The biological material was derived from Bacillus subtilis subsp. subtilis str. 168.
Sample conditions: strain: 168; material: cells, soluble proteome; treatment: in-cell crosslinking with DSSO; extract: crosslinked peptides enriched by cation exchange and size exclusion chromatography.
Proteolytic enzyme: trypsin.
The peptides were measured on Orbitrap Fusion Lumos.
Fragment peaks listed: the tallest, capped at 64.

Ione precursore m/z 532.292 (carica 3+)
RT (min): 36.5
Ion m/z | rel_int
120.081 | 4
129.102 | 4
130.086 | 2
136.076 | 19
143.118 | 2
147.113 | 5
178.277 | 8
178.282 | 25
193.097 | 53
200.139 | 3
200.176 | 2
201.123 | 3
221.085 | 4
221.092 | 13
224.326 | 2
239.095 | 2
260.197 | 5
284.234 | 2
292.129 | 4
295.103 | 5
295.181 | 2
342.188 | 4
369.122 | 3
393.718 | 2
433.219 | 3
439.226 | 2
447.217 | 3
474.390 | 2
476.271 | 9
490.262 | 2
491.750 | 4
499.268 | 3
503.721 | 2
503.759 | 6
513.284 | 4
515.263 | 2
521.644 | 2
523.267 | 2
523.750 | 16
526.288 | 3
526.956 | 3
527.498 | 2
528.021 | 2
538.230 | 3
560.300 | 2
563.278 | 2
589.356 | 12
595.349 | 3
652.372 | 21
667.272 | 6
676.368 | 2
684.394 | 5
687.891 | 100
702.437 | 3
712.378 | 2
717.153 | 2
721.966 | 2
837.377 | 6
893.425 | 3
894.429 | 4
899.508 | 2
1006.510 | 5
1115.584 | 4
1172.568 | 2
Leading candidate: GYANRPSFLISEIK (confidence 99%)
Matched intensity: 66% | Backbone bonds with an ion: 9 of 13 | Protein match: Uncharacterized protein YnbB (ynbB, P94479) | Protein positions: 177-190 | Measured neutral mass: 1593.854 Da | Stretches of unproven order: R5-F8, S11-E12
Matched peaks: 120.081 is immonium F, 129.102 is y_1-H2O, 130.086 is y_1-NH3, 136.076 is immonium Y, 147.113 is y_1, 193.097 is a_2, 201.123 is int. IS, 221.092 is b_2, 260.197 is y_2, 292.129 is b_3, 295.181 is y_5++, 342.188 is int. ANR, 447.217 is b_8++, 476.271 is y_4, 503.759 is b_9++, 513.284 is y_13+++, 526.288 is parent-H2O+++, 560.300 is b_10++, 589.356 is y_5, 595.349 is y_10++, 652.372 is y_11++, 687.891 is y_12++, 702.437 is y_6, 893.425 is b_8, 1006.510 is b_9